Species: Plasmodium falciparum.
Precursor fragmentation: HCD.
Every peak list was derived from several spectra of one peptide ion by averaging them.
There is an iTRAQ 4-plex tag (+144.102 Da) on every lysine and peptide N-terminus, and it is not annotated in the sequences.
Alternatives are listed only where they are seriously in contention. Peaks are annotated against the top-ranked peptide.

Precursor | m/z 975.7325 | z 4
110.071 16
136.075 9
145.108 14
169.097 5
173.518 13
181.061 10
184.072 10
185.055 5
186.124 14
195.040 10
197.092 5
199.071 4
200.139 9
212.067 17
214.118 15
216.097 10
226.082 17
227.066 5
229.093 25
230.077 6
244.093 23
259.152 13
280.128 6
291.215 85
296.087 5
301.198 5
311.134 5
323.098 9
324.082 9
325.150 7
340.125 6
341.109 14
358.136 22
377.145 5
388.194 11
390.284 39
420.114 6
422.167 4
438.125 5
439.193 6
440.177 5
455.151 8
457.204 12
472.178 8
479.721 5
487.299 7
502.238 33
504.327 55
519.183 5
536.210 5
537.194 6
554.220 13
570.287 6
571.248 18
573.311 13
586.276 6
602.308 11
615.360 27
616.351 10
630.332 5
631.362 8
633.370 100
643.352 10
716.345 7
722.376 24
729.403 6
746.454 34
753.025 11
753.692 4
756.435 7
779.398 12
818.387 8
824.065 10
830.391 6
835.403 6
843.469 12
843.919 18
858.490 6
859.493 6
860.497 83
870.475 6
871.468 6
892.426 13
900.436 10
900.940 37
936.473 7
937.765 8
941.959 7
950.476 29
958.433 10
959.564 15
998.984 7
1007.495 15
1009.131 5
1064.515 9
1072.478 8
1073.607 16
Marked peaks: 291.22 is y1 +K | 390.28 is y2 +V | 504.33 is y3 +N | 633.37 is y4 +E | 746.45 is y5 +I | 860.50 is y6 +N | 959.56 is y7 +V | 1073.61 is y8 +N | 259.15 is b1 +N | 388.19 is b2 +E | 502.24 is b3 +N | 958.43 is b7 | 1072.48 is b8 +N | 722.38 is b10^2 +VK | 779.40 is b11^2 +N | 843.92 is b12^2 +E | 900.94 is b13^2 +N | 950.48 is b14^2 +V | 1007.50 is b15^2 +N | 1064.52 is b16^2 +N | 487.30 is y3-17 | 615.36 is y4-18 | 843.47 is y6-17 | 835.40 is b12-17^2 | 892.43 is b13-17^2 | 941.96 is b14-17^2 | 998.98 is b15-17^2 | 186.12 is int. NV-28 | 214.12 is int. NV | 216.10 is int. EN-28 | 226.08 is int. EN-18 | 229.09 is int. NN | 244.09 is int. EN | 340.13 is int. NNE-18 | 358.14 is int. NNE | 457.20 is int. ENVN | 472.18 is int. NNEN | 630.33 is int. KNEN | 145.11 is whole tag
Possible identities:
1) NENVNNENVKNENVNNENVNNENVNIENVK 99%
Theoretical neutral mass: 3898.9007 Da | Stretches of unproven order: V4-E7, V9-K10, E17-E22